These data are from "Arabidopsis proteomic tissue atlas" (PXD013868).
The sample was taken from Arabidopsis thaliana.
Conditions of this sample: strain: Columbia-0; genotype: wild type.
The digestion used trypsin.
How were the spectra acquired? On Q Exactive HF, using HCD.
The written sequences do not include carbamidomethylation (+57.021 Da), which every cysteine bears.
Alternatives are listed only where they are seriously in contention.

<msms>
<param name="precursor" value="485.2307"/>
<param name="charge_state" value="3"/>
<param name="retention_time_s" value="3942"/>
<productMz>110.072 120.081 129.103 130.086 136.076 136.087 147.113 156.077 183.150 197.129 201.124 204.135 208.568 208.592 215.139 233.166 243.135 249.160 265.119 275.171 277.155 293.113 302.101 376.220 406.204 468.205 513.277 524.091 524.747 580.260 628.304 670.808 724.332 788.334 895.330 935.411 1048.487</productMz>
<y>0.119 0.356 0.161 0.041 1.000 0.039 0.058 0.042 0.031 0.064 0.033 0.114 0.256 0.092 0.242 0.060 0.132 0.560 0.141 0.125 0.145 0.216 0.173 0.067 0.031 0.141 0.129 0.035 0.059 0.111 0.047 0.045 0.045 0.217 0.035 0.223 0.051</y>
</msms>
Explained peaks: 147.11 y1 | 204.14 y2 | 275.17 y3 | 376.22 y4 | 513.28 y5 | 628.30 y6 | 788.33 y7 | 935.41 y8 | 468.21 y8++ | 1048.49 y9 | 524.75 y9++ | 670.81 y11++ | 277.16 b2 | 129.10 y1-H2O | 130.09 y1-NH3 | 580.26 y10-H2O++ | 249.16 a2 | 215.14 internal EL-CO | 243.14 internal EL | 265.12 internal YE-CO | 293.11 internal YE | 110.07 Imm-H | 120.08 Imm-F | 136.08 Imm-Y
ID: LYELFCDHTAGK (prob. 0.99)
Calculated mass: 1452.6708 Da | Matched intensity: 83% | Bonds covered: 11 of 11 | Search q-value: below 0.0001 | Order not shown by the fragments: none